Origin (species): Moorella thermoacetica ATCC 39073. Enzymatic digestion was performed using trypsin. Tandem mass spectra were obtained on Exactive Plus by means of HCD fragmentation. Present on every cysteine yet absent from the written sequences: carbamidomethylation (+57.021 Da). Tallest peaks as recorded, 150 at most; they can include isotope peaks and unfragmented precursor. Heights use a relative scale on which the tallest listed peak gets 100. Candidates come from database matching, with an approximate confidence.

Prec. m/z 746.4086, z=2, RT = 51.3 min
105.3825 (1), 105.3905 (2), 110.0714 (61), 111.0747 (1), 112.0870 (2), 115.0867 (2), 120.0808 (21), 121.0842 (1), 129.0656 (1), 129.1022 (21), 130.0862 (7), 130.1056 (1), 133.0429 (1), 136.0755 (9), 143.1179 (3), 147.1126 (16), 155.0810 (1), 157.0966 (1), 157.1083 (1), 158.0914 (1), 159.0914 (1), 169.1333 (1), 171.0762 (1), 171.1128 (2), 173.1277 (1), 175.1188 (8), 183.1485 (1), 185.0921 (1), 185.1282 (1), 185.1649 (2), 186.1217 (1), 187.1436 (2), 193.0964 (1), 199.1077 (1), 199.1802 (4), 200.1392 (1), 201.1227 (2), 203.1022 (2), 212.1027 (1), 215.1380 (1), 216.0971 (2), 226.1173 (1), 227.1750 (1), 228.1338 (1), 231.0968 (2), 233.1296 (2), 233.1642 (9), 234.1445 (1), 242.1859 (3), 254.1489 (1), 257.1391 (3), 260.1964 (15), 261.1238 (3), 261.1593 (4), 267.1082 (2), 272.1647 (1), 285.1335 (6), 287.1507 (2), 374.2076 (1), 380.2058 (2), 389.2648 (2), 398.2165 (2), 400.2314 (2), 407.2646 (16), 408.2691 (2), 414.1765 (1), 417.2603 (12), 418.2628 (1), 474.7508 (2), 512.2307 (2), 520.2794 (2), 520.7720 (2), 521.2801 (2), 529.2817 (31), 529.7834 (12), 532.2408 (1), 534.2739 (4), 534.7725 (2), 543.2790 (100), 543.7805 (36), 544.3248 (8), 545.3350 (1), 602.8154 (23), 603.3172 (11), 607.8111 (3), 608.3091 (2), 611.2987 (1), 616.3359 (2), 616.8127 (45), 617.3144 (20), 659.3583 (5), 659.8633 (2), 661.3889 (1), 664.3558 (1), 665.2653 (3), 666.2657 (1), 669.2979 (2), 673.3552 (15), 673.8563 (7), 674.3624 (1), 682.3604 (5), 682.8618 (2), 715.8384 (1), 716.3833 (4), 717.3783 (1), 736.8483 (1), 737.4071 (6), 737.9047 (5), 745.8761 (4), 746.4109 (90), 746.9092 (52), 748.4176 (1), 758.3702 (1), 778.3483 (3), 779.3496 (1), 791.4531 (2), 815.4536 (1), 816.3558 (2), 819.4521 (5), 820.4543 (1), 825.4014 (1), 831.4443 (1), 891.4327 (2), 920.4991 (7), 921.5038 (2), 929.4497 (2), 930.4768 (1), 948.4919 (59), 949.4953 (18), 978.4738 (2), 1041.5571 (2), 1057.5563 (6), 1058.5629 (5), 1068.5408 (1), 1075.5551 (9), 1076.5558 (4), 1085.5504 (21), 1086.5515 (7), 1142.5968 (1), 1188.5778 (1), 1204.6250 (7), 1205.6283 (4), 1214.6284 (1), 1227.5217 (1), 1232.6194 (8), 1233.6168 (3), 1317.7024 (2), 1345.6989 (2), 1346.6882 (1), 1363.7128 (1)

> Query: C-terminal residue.
Lysine, i.e. K.

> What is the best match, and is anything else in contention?
LFRPFSAEHFLK (prob. 0.99)

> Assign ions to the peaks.
110.0714 (imm H), 111.0747 (imm H 13C), 112.0870 (imm R-NH3), 120.0808 (imm F), 121.0842 (imm F 13C), 129.1022 (y1-H2O), 130.0862 (y1-NH3), 130.1056 (y1-H2O 13C), 147.1126 (y1), 233.1642 (a2), 242.1859 (y2-H2O), 257.1391 (internal HF-CO), 260.1964 (y2), 261.1593 (b2), 267.1082 (internal EH), 285.1335 (internal HF), 389.2648 (a3), 398.2165 (internal HFL), 400.2314 (b3-NH3), 407.2646 (y3), 408.2691 (y3 13C), 414.1765 (internal EHF), 417.2603 (b3), 418.2628 (b3 13C), 474.7508 (b8++), 529.2817 (y9-H2O++), 529.7834 (y9-H2O++ 13C), 532.2408 (internal PFSAE), 534.2739 (b9-H2O++), 534.7725 (b9-H2O++ 13C), 543.2790 (b9++), 543.7805 (b9++ 13C), 544.3248 (y4), 607.8111 (b10-H2O++), 608.3091 (b10-H2O++ 13C), 616.3359 (y10++), 616.8127 (b10++), 617.3144 (b10++ 13C), 664.3558 (b11-H2O++), 669.2979 (internal PFSAEH), 737.4071 (parent-H2O++), 737.9047 (parent-H2O++ 13C), 746.4109 (parent++), 746.9092 (parent++ 13C), 748.4176 (b6), 791.4531 (a7), 819.4521 (b7), 820.4543 (b7 13C), 920.4991 (a8), 921.5038 (a8 13C), 930.4768 (b8-H2O), 948.4919 (b8), 949.4953 (b8 13C), 1057.5563 (a9), 1058.5629 (a9 13C), 1075.5551 (y9), 1076.5558 (y9 13C), 1085.5504 (b9), 1086.5515 (b9 13C), 1204.6250 (a10), 1205.6283 (a10 13C), 1232.6194 (b10), 1233.6168 (b10 13C), 1317.7024 (a11), 1345.6989 (b11)

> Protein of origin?
Pyruvate:ferredoxin oxidoreductase (Moth_0064, Q2RMD6), residues 302 to 313.